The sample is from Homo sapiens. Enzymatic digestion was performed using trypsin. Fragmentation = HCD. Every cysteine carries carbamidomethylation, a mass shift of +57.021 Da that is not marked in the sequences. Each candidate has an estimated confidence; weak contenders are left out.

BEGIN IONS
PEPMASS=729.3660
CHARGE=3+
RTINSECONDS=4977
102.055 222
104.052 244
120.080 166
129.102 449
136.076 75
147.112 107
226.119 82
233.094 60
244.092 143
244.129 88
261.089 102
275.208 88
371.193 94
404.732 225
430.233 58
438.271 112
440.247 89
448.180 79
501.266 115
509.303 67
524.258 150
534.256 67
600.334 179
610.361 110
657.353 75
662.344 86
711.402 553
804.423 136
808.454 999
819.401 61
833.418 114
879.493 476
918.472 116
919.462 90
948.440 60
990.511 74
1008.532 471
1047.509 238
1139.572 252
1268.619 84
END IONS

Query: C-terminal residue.
Lysine, K.

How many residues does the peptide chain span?
Residues: 20.

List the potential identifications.
VDKSAVGFNEMEAPTTAYKK
Match confidence: 0.99

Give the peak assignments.
147.112 (y1), 275.208 (y2), 438.271 (y3), 509.303 (y4), 610.361 (y5), 711.402 (y6), 808.454 (y7), 404.732 (y7(2+)), 879.493 (y8), 440.247 (y8(2+)), 1008.532 (y9), 1139.572 (y10), 1268.619 (y11), 430.233 (b4), 501.266 (b5), 600.334 (b6), 657.353 (b7), 804.423 (b8), 918.472 (b9), 1047.509 (b10), 524.258 (b10(2+)), 129.102 (y1-18), 990.511 (y9-18), 233.094 (int(EM-28)), 244.092 (int(NE)), 244.129 (int(DK)), 261.089 (int(EM)), 371.193 (int(APTT)), 448.180 (int(GFNE)), 534.256 (int(PTTAY)), 102.055 (imm E), 104.052 (imm M), 120.080 (imm F), 136.076 (imm Y)

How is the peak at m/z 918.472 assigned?
m/z: 918.472 | Ion: b9 | Description: the first 9 residues (VDKSAVGFN), charge 1+

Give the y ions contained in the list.
y1, y2, y3, y4, y5, y6, y7, y8, y9, y10 and y11.

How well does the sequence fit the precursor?
Theoretical m/z = 729.3648, thus error = +1.7 ppm.